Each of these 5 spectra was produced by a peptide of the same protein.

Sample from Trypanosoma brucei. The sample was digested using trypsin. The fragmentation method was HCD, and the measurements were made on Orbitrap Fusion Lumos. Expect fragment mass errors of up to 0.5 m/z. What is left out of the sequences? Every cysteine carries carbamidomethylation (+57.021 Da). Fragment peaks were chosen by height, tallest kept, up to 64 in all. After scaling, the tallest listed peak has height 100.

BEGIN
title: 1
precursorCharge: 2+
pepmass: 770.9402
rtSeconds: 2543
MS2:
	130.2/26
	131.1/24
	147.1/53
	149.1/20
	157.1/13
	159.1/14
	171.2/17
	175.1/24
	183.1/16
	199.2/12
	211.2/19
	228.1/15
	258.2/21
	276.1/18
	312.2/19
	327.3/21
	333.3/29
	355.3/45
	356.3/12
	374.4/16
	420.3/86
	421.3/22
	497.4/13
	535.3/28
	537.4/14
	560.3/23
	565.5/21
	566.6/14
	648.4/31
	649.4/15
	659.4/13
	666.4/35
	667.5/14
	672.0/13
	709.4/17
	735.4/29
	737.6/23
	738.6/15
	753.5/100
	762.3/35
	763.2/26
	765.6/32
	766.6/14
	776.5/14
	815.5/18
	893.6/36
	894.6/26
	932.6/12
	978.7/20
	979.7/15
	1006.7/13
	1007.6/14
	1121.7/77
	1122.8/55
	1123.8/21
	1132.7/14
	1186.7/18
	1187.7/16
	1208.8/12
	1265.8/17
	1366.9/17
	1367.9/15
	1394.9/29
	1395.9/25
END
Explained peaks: y(1) (147.1), y(2) (276.1), y(3) (333.3), y(4) (420.3), y(5) (535.3), y(6) (648.4), y(7) (776.5), y(11) (1186.7), b(3) (355.3), b(5) (565.5), b(6) (666.4), b(7) (765.6), b(8) (893.6), b(9) (1006.7), b(10) (1121.7), b(11) (1208.8), b(12) (1265.8), b(13) (1394.9), y(2)-H2O (258.2), a(3) (327.3), a(5) (537.4), a(7) (737.6), a(9) (978.7), y(13)-H2O or a(13) (1366.9), prec-H2O^2 (762.3), b(3) M+1 (356.3), y(4) M+1 (421.3), b(6) M+1 (667.5), b(7) M+1 (766.6), b(8) M+1 (894.6), b(10) M+1 (1122.8), y(11) M+1 (1187.7), b(13) M+1 (1395.9)
Proposed sequence: RVVPLTVQLDSGEK, confident

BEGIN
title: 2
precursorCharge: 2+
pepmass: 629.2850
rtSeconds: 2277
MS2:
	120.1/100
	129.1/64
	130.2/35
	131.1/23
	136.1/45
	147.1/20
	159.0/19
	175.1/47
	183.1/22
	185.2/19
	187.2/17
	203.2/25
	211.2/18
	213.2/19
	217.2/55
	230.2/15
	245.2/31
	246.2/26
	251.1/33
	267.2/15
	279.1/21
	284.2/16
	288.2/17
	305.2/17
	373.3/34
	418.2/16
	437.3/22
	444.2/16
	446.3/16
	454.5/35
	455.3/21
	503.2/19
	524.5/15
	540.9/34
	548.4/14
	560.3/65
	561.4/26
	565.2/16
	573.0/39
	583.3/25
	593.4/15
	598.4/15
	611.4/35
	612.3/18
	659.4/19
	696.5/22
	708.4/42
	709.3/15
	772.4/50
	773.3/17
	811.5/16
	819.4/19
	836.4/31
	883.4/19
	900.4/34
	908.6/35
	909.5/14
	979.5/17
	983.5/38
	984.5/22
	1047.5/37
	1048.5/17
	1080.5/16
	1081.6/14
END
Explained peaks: y(1) (175.1), y(3) (437.3), y(6) (772.4), y(7) (900.4), y(8) (1047.5), y(8)^2 (524.5), y(9)^2 (573.0), b(2) (211.2), y(7)-NH3 (883.4), a(2) (183.1), immonium F (120.1), immonium Y (136.1), y(6) M+1 (773.3), y(8) M+1 (1048.5)
Proposed sequence: IPFQGYDM[Oxidation]DR, confident

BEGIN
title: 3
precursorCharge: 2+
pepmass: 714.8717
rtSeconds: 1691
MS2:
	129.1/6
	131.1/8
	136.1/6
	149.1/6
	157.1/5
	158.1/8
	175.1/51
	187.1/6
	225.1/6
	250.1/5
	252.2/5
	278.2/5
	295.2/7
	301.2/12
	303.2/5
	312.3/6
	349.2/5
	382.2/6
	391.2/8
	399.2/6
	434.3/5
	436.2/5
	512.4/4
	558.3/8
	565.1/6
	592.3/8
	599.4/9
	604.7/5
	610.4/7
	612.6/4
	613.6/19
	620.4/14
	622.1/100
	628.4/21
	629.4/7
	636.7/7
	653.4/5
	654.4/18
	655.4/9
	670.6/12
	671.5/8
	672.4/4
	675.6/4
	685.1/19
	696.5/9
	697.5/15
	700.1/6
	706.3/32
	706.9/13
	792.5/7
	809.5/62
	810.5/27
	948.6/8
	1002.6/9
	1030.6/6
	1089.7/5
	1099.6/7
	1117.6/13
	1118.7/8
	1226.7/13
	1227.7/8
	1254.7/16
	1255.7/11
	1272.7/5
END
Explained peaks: y(1) (175.1), y(2) (312.3), y(3) (399.2), y(4) (512.4), y(5) (599.4), y(7) (809.5), y(9)^2 (565.1), y(10)^2 (622.1), b(2) (187.1), b(3) (301.2), b(5) (620.4), b(9) (1030.6), b(10) (1117.6), b(11) (1254.7), y(1)-H2O (157.1), y(1)-NH3 (158.1), y(2)-NH3 (295.2), y(3)-NH3 (382.2), y(7)-NH3 (792.5), y(8)-NH3 (948.6), y(11)-H2O^2 (670.6), b(10)-H2O (1099.6), a(4) (436.2), a(5) (592.3), a(9) (1002.6), a(10) (1089.7), a(11) (1226.7), prec-H2O^2 (706.3), immonium Y (136.1), y(7) M+1 (810.5), b(10) M+1 (1118.7), b(11) M+1 (1255.7)
Proposed sequence: ADNYRPLSISHR, confident

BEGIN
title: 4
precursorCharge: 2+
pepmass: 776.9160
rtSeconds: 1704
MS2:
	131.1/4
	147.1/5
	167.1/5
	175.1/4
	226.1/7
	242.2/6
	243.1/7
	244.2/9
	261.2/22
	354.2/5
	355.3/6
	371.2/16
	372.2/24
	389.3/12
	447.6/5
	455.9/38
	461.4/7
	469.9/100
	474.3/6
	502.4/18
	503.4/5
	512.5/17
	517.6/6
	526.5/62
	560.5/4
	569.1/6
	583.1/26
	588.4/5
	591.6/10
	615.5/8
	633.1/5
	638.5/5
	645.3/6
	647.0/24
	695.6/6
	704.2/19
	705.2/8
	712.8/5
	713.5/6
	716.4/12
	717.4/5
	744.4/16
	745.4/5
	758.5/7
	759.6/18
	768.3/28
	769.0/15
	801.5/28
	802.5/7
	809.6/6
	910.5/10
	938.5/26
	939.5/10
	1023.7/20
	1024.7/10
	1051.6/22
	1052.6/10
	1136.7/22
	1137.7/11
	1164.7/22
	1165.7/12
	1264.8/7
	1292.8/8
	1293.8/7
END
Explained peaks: y(1) (147.1), y(2) (261.2), y(3) (389.3), y(4) (502.4), y(5) (615.5), y(7) (809.6), b(4) (474.3), b(5) (588.4), b(6) (645.3), b(7) (744.4), b(8) (801.5), b(9) (938.5), b(9)^2 (469.9), b(10) (1051.6), b(10)^2 (526.5), b(11) (1164.7), b(11)^2 (583.1), b(12) (1292.8), b(13)^2 (704.2), y(2)-H2O (243.1), y(3)-H2O (371.2), y(3)-NH3 (372.2), b(2)-H2O (226.1), a(7) (716.4), a(9) (910.5), a(11) (1136.7), a(12) (1264.8), b(2) or y(2)-NH3 (244.2), prec-H2O^2 (768.3), y(4) M+1 (503.4), b(7) M+1 (745.4), b(8) M+1 (802.5), b(9) M+1 (939.5), b(10) M+1 (1052.6), b(11) M+1 (1165.7), b(12) M+1 (1293.8)
Proposed sequence: RSTENGVGHLLQNK, confident

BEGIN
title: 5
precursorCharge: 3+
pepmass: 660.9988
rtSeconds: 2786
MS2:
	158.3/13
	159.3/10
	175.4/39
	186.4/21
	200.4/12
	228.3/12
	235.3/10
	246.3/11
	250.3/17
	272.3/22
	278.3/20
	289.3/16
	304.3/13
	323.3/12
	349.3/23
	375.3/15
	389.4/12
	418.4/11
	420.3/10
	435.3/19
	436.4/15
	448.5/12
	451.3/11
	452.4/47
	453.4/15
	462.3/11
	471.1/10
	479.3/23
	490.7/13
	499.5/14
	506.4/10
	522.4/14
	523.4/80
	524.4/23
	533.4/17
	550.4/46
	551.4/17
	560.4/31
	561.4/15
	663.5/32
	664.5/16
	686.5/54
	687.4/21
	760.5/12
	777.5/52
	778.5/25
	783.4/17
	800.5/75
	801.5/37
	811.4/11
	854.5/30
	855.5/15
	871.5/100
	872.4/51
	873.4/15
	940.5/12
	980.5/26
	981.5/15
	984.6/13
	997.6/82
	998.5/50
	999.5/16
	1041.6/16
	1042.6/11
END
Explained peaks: y(1) (175.4), y(2) (289.3), y(3) (452.4), y(4) (523.4), y(5) (686.5), y(6) (800.5), y(7) (871.5), y(8) (984.6), y(9) (1041.6), b(2) (228.3), b(4) (479.3), b(5) (550.4), b(6) (663.5), b(7) (777.5), b(7)^2 (389.4), b(8) (940.5), b(8)^2 (471.1), b(9) (997.6), b(9)^2 (499.5), y(1)-NH3 (158.3), y(3)-NH3 (435.3), y(6)-NH3 (783.4), y(7)-NH3 (854.5), b(7)-NH3 (760.5), a(4) (451.3), a(5) (522.4), y(3) M+1 (453.4), y(4) M+1 (524.4), b(5) M+1 (551.4), b(6) M+1 (664.5), y(5) M+1 (687.4), b(7) M+1 (778.5), y(6) M+1 (801.5), y(7)-NH3 M+1 (855.5), y(7) M+1 (872.4), b(9) M+1 (998.5), y(9) M+1 (1042.6)
Proposed sequence: NLNHALNYGIANYAYNR, confident

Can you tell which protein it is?
Uncharacterized protein (30M24.380, Q586P5).

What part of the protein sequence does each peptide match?
IPFQGYDMDR (278-287), RSTENGVGHLLQNK (433-446), RVVPLTVQLDSGEK (793-806), NLNHALNYGIANYAYNR (825-841), ADNYRPLSISHR (1019-1030).

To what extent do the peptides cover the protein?
Sequence coverage is 6% (67 of 1181 residues).